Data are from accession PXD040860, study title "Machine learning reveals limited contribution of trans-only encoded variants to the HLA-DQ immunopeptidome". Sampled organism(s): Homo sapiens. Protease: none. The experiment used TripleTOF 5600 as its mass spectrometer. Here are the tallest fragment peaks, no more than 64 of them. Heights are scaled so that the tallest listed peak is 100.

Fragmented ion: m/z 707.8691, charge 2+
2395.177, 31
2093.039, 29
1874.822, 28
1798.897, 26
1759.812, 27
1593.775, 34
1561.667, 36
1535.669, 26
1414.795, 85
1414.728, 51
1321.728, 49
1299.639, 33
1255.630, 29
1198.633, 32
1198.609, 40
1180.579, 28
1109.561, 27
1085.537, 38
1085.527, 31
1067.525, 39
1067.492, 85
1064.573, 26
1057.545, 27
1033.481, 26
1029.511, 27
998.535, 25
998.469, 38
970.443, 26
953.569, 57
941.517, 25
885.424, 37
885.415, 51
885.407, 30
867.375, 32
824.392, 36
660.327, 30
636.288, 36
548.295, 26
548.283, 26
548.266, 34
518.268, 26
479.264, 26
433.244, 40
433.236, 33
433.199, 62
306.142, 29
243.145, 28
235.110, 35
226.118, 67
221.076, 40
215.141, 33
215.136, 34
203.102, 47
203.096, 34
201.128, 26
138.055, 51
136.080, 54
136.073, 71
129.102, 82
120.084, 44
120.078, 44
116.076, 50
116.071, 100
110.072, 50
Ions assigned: 116.071 -> y1, 136.073 -> imm(Y), 226.118 -> b2-17, 243.145 -> b2, 548.283 -> b5, 885.407 -> b8, 1067.525 -> b10-18, 1085.527 -> b10, 1198.609 -> b11, 1414.728 -> precursor
Best match: NKYAASSYLSLTP
Conf.: near certain, 99%
Theoretical neutral mass: 1413.7140 Da
Explained intensity: 19%
Backbone bonds with an ion: 6 of 12
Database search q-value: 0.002
Measured neutral mass: 1413.724 Da
Order not shown by the fragments: N1-K2, Y3-A5, S6-Y8, L9-S10